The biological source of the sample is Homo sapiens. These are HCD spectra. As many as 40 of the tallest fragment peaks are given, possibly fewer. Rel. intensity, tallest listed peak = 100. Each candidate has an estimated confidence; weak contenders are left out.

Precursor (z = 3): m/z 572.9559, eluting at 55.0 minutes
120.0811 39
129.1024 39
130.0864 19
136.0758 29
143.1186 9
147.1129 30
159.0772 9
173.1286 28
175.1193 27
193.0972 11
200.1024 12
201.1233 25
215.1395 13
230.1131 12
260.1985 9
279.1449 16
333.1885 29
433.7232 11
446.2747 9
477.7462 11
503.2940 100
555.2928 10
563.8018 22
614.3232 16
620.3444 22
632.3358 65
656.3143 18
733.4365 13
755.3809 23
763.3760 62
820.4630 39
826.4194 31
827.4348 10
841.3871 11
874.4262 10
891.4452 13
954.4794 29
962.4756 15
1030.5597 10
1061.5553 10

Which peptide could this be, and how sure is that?
LSNGHFVAQMEGLGTR (99%)

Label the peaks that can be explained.
immonium F: 120.0811
internal GT: 159.0772
a2: 173.1286
y1: 175.1193
internal AQ: 200.1024
b2: 201.1233
y3: 333.1885
y4: 446.2747
b9++: 477.7462
y5: 503.2940
y6-H2O: 614.3232
y6: 632.3358
b6: 656.3143
b7: 755.3809
y7: 763.3760
b8: 826.4194
y8: 891.4452
b9: 954.4794
y9: 962.4756
y10: 1061.5553